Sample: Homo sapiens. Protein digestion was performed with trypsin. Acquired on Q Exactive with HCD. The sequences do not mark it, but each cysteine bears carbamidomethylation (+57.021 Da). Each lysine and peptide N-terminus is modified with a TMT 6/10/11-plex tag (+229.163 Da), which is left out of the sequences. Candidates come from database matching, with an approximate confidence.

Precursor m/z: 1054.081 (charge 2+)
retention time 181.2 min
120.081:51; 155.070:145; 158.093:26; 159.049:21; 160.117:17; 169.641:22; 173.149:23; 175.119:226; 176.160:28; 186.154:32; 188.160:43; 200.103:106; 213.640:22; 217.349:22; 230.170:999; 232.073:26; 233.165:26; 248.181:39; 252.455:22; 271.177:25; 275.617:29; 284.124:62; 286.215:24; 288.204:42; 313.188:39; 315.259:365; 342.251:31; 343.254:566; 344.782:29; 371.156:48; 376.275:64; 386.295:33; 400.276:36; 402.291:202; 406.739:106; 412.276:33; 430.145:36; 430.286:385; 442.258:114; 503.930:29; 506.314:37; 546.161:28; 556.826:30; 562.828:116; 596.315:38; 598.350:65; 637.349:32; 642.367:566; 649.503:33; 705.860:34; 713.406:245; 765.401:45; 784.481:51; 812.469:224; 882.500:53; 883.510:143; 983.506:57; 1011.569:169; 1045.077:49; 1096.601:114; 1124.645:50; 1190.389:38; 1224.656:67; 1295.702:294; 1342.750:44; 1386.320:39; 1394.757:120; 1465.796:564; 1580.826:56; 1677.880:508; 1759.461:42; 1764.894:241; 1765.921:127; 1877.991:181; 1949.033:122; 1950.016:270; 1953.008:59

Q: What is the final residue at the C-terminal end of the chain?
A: R, arginine.

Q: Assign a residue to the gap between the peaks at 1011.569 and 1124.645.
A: Measured gap 113.076 versus residue mass 113.084: a match to leucine or isoleucine (L/I).

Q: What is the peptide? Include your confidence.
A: LSPDAVAQLAFQMAFLR
Confidence: 0.99

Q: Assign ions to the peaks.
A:
230.170 → intact tag
343.254 → b1
642.367 → b4
1465.796 → y13
1677.880 → y15
430.286 → b2
315.259 → a1
1295.702 → y11
713.406 → b5
1764.894 → y16
175.119 → y1
812.469 → b6
402.291 → a2
1011.569 → b8
883.510 → b7
1394.757 → y12
1096.601 → y9
200.103 → internal AQ
1224.656 → y10
284.124 → internal PDA
983.506 → y8
1580.826 → y14
120.081 → imm. F
784.481 → a6
1124.645 → b9
1045.077 → parent-H2O 2+
371.156 → internal SPDA
765.401 → y6
1342.750 → b11
288.204 → y2
313.188 → internal AQL
506.314 → y4
412.276 → b2-H2O
637.349 → y5
158.093 → y1-NH3
271.177 → y2-NH3

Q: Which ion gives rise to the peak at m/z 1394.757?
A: The ion observed at m/z 1394.757 is y12. It represents the last 12 residues (VAQLAFQMAFLR), charge 1+.

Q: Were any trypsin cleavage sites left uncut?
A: None present.